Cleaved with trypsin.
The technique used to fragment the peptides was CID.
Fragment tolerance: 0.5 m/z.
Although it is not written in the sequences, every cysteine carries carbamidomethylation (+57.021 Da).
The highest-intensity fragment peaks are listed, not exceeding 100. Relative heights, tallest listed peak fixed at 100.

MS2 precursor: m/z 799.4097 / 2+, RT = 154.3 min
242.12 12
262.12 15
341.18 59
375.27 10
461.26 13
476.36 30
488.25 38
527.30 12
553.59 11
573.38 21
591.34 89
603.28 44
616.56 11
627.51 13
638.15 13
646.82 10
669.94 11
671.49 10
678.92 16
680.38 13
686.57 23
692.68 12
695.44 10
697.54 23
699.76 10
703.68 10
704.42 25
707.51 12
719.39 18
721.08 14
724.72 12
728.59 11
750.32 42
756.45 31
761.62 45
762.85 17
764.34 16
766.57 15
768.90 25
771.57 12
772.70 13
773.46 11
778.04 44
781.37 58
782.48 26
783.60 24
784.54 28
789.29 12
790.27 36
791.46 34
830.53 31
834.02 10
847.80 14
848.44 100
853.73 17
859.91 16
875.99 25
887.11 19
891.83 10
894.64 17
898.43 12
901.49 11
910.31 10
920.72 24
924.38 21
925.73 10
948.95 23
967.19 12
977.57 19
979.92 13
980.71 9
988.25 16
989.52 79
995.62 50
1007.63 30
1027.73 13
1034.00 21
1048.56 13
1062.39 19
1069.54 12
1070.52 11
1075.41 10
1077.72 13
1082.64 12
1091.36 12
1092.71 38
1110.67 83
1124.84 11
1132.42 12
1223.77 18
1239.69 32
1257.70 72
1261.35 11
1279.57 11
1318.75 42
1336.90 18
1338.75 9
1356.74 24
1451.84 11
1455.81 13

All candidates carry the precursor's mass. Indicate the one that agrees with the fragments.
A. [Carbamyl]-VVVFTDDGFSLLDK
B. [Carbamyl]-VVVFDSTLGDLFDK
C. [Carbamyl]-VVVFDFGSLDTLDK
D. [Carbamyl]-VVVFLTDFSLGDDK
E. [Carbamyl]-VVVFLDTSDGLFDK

Candidate C. Per candidate, the matched b and y ions number 17 for A, 15 for B, 24 for C, 13 for D and 13 for E.

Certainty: 90%
Marked peaks: 848.44 = y8 | 591.34 = y5 | 1110.67 = y10 | 989.52 = b9-H2O | 1257.70 = y11 | 341.18 = b3 | 995.62 = y9 | 603.28 = b5 | 750.32 = b6 | 1318.75 = b12-H2O | 488.25 = b4 | 790.27 = precursor-H2O(2+) | 791.46 = y7 | 1007.63 = b9 | 476.36 = y4 | 704.42 = y6 | 1356.74 = y12 | 573.38 = y5-H2O | 977.57 = y9-H2O | 1223.77 = b11 | 1336.90 = b12 | 894.64 = b8 | 678.92 = y12(2+) | 262.12 = y2 | 1455.81 = y13 | 242.12 = b2 | 728.59 = y13(2+) | 1451.84 = b13 | 375.27 = y3